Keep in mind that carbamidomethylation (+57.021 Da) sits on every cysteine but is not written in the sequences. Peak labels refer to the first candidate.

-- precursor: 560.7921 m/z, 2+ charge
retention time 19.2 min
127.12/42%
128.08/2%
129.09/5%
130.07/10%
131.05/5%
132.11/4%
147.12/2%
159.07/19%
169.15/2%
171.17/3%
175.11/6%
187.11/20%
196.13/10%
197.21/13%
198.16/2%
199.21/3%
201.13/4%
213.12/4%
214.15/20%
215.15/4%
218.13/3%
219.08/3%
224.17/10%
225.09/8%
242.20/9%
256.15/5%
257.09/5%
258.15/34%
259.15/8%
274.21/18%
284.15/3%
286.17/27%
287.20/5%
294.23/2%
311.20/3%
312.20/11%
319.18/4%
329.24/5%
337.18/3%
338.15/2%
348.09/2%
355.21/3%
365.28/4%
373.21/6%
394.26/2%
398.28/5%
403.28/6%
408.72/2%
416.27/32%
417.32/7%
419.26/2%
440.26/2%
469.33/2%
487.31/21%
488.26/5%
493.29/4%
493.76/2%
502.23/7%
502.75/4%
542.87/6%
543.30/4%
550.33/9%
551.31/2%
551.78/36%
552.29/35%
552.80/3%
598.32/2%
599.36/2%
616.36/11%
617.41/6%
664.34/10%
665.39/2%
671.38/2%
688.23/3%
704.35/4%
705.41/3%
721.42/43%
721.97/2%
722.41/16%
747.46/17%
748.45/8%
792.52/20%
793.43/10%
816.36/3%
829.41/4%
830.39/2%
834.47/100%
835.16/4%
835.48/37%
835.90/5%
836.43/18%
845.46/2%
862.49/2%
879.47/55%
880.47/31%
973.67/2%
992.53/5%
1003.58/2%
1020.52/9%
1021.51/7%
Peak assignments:
mz,ion
175.11,y1
274.21,y2
403.28,y3
550.33,y4
664.34,y5
721.42,y6
792.52,y7
879.47,y8
992.53,y9
242.20,b2
329.24,b3
704.35,y6-NH3
862.49,y8-NH3
224.17,b2-H2O
311.20,b3-H2O
312.20,b3-NH3
829.41,b8-H2O
214.15,a2
551.78,precursor-H2O 2+
551.31,y4 isotope
665.39,y5 isotope
793.43,y7 isotope
880.47,y8 isotope
Likeliest peptide: QLSAGNFEVR
Chance of being right: 0.99
Other possibilities: none close
Modified residues: none; Calculated mass: 1119.5673 Da; Error: +2.1 ppm; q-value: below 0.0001

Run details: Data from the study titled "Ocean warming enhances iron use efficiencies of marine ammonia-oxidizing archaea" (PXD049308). Sampled organism(s): Nitrosopumilus maritimus SCM1. Digest: trypsin. Acquired on Orbitrap Fusion. MS2 resolution: low (0.5 m/z tolerance).